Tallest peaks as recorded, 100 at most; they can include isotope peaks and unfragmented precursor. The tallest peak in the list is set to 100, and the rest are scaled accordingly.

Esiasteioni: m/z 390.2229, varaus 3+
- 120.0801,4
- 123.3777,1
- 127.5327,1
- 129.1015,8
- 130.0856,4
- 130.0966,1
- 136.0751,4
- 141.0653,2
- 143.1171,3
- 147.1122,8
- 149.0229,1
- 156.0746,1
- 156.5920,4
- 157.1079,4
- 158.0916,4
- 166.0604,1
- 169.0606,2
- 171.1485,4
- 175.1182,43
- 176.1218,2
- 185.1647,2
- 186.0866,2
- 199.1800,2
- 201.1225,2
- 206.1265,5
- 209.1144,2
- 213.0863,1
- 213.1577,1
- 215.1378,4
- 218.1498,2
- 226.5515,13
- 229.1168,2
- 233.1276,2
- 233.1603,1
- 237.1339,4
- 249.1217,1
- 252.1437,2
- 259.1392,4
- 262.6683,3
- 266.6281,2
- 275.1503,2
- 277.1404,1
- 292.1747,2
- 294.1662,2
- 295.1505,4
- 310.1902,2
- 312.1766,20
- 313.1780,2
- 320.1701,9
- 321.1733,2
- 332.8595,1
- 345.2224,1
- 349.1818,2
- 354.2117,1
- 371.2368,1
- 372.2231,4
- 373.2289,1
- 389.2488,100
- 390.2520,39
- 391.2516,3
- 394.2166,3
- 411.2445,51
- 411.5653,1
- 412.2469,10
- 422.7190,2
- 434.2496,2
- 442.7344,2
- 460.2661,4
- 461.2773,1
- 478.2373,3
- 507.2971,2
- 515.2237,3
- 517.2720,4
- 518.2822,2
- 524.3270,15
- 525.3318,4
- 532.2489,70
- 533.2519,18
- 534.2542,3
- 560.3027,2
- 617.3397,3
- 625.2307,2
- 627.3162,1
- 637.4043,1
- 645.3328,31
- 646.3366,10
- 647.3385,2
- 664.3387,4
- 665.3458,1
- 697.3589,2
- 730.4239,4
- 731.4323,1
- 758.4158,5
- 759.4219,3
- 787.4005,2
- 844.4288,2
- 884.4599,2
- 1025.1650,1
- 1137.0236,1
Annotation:
  175.1182 y1 +R
  312.1766 y2 +H
  156.5920 y2^2
  411.2445 y3 +V
  206.1265 y3^2
  524.3270 y4 +I
  262.6683 y4^2
  320.1701 b2 +RY
  209.1144 b3^2 +P
  532.2489 b4 +D
  266.6281 b4^2
  645.3328 b5 +L
  758.4158 b6 +I
  157.1079 y1-18
  158.0916 y1-17
  294.1662 y2-18
  295.1505 y2-17
  394.2166 y3-17
  507.2971 y4-17
  515.2237 b4-17
  627.3162 b5-18
  292.1747 a2
  617.3397 a5
  730.4239 a6
  185.1647 IV-28 internal
  201.1225 DL-28 internal
  213.0863 PD internal
  213.1577 IV internal
  229.1168 DL internal
  237.1339 VH internal
  136.0751 imm. Y
  176.1218 y1+i
  313.1780 y2+i
  321.1733 b2+i
  412.2469 y3+i
  525.3318 y4+i
  533.2519 b4+i
  534.2542 b4+2i
  646.3366 b5+i
  647.3385 b5+2i
  731.4323 a6+i
  759.4219 b6+i
Proposed sequence: RYPDLIVHR
Match probability: 99%
Competing matches: none in contention
Mods: none | Chemical formula: C53H85N17O13 | Monoisotopic mass: 1167.6513 Da | Precursor mass error: -3.8 ppm | Intensity explained: 57% | Backbone bonds with an ion: 7 of 8 | Precursor neutral mass: 1167.647 Da | Residues the ladder does not order: R1-Y2

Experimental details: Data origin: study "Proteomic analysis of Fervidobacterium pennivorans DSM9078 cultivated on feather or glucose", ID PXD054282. Sampled organism(s): Fervidobacterium pennivorans DSM 9078. The sample: strain: DSM 9078; genome: CP003260. Enzyme: trypsin. The experiment used Orbitrap Exploris 480 as its mass spectrometer.